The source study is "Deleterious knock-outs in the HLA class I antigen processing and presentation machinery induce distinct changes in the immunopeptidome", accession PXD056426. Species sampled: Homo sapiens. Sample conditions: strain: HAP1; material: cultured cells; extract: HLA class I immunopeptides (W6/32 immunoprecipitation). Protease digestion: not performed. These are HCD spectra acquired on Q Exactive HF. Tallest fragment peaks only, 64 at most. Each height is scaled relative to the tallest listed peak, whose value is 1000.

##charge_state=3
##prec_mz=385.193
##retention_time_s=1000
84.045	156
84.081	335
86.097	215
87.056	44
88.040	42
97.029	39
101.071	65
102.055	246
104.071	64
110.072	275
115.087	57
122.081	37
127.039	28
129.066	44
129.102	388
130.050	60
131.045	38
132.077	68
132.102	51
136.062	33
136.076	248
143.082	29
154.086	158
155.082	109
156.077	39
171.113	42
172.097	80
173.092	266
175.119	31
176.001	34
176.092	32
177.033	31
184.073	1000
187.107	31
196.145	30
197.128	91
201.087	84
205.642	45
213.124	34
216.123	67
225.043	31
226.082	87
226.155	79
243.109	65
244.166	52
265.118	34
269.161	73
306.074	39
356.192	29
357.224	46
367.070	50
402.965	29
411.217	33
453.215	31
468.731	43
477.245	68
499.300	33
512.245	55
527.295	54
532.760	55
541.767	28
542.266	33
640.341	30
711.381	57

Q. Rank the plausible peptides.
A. AENQAKNEHL
P(correct): 99%
Other contenders: -

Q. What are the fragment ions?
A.
132.102  y1
269.161  y2
512.245  y4
640.341  y5
711.381  y6
356.192  y6++
477.245  y8++
541.767  y9++
201.087  b2
411.217  y7-H2O++
468.731  y8-NH3++
532.760  y9-H2O++
173.092  a2
84.045  imm. E-H2O
84.081  imm. K-NH3
86.097  imm. L/I
87.056  imm. N
101.071  imm. Q
102.055  imm. E
110.072  imm. H
542.266  y9++ iso1

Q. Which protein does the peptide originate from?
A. DNA repair protein XRCC4 (XRCC4, Q13426), residues 135 to 144.

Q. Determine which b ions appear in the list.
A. b2.